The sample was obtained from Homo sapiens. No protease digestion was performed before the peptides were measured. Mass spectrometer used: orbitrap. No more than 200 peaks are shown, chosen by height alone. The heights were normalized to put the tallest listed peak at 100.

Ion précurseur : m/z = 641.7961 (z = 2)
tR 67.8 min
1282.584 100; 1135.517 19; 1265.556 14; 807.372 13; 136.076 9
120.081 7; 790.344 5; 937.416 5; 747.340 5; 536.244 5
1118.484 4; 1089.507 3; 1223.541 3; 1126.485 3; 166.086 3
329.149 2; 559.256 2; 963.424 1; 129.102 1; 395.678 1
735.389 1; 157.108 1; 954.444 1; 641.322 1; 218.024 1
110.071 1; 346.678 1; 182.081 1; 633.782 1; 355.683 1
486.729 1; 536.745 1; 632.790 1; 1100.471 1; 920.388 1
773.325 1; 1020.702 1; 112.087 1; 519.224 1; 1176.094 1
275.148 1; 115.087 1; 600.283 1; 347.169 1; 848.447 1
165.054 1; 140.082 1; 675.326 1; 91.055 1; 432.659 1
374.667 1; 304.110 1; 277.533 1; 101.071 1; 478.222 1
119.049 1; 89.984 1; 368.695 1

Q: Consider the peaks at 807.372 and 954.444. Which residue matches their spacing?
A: For a gap of 147.072, the match is phenylalanine (F), with residue mass 147.068.

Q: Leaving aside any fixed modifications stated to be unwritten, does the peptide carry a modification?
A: Negative.

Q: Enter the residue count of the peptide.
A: Residues: 9.

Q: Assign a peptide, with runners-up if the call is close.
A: RYTDRDFYF
Match confidence: 0.99

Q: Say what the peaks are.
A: 112.087 is immonium R-NH3, 120.081 is immonium F, 136.076 is immonium Y, 166.086 is y1, 329.149 is y2, 346.678 is b5++, 395.678 is b6-NH3++, 519.224 is b4-NH3, 536.244 is b4, 559.256 is b8++, 632.790 is p-H2O++, 675.326 is b5-NH3, 747.340 is y5, 790.344 is b6-NH3, 807.372 is b6, 937.416 is b7-NH3, 954.444 is b7, 963.424 is y7, 1100.471 is b8-NH3, 1126.485 is y8, 1282.584 is p

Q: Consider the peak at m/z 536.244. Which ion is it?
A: At m/z 536.244: b4, corresponding to the first 4 residues (RYTD), charge 1+.

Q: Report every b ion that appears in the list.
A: b4, b5, b6, b7 and b8.